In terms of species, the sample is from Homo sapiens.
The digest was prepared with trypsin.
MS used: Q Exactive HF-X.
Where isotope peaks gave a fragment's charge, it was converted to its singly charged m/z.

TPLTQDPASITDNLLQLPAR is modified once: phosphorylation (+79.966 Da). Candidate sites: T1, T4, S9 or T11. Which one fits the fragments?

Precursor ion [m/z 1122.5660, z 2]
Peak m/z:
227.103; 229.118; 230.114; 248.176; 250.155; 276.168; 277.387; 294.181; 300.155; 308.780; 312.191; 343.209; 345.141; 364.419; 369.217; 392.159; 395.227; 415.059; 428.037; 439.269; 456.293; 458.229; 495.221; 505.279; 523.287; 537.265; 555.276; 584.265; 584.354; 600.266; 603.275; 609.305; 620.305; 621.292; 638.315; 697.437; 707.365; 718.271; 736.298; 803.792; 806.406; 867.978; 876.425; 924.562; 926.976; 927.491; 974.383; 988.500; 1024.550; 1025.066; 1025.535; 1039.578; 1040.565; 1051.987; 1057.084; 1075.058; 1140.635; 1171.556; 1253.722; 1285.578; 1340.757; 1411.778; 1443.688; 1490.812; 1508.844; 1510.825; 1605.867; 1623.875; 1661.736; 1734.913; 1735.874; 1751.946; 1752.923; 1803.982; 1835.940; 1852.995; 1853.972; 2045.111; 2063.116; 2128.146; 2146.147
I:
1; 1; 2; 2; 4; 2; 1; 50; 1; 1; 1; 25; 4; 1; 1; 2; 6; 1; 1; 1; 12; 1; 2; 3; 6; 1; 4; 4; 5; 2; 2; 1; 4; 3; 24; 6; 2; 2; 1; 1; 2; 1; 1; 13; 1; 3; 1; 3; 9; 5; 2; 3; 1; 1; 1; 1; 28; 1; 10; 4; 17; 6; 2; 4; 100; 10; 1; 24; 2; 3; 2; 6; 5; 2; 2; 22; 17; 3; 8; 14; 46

Site assignment: T1 (T[Phospho]PLTQDPASITDNLLQLPAR). The site that agrees with b_3 at 392.159, y_17 at 1852.995 and y_19 at 2063.116 is T1 and not T4. Compatible with y_14 at 1508.844, y_15 at 1623.875 and y_17 at 1852.995: T1. Not compatible: S9. ion(s): y_10 at 1140.635, y_14 at 1508.844 and y_15 at 1623.875 | fits: T1 | does not fit: T11.

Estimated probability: 99%
Marked peaks: 230.114 internal-TQ, 294.181 b_3-98, 312.191 internal-PLT, 343.209 y_3, 345.141 internal-TQD, 392.159 b_3, 395.227 b_4-98, 439.269 y_4-17, 456.293 y_4, 523.287 b_5-98, 555.276 internal-PLTQD, 584.354 y_5, 638.315 b_6-98, 697.437 y_6, 718.271 b_6-18, 736.298 b_6, 806.406 b_8-98, 924.562 y_8, 974.383 b_9-17, 1039.578 y_9, 1140.635 y_10, 1253.722 y_11, 1340.757 y_12, 1411.778 y_13, 1508.844 y_14, 1605.867 y_15-18, 1623.875 y_15, 1734.913 y_16-17, 1751.946 y_16, 1835.940 y_17-17, 1852.995 y_17, 2045.111 y_19-18, 2063.116 y_19